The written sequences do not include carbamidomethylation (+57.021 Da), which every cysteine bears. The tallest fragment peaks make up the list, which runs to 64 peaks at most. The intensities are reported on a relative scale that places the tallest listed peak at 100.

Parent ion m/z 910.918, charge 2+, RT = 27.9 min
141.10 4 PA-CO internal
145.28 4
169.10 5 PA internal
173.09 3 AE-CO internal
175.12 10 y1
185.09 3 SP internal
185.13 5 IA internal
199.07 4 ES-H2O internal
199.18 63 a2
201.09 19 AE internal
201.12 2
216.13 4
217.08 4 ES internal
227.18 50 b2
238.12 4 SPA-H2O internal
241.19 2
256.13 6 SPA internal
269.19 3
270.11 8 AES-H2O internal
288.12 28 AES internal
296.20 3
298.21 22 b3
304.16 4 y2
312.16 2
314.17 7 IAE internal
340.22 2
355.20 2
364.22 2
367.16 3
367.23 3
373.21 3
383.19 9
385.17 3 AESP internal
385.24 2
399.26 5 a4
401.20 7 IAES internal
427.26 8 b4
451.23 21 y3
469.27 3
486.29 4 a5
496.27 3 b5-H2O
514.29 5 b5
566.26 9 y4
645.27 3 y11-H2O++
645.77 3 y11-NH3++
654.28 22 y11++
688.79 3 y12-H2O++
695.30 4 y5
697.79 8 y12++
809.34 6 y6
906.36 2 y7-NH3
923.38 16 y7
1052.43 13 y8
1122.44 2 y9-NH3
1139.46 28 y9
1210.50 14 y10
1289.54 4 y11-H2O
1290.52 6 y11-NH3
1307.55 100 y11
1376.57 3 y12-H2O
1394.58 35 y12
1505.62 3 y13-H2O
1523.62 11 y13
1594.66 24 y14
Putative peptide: LIAESPASENNEDFER
Match confidence: 99%
Modifications: none; Explained intensity: 93%; Cleavages seen: 14 of 15; Residues the ladder does not order: none

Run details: Taxonomy: Giardia duodenalis assemblage B. Experimental condition: strain: WBC6; material: trophozoites; genotype: wild type (untransfected); medium: modified TYI-S-33. Digestion enzyme: trypsin. How were the spectra acquired? On Q Exactive HF, using HCD.